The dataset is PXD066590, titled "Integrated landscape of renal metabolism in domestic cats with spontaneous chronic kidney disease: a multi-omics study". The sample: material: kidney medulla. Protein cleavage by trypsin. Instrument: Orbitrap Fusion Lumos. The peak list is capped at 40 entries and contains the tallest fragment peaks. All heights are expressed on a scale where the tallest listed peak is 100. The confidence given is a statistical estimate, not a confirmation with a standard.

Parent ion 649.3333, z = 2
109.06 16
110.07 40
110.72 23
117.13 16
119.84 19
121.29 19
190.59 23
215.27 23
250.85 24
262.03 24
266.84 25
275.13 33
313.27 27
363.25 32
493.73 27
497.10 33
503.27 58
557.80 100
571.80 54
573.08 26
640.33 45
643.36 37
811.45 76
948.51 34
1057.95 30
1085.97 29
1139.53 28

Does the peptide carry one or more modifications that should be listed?
Affirmative: a TMT 6/10/11-plex tag on the N-terminus.

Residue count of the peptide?
Residue count: 11.

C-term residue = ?
Histidine, written H.

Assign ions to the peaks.
b5+ at 643.36, b7+ at 811.45, b8+ at 948.51, b9++ at 503.27, b10++ at 571.80, y2-H2O+ at 275.13, p-H2O++ at 640.33, Imm-H at 110.07

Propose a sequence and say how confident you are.
#1 [+229.1629]-ASSPAPAHGHH, probability 95%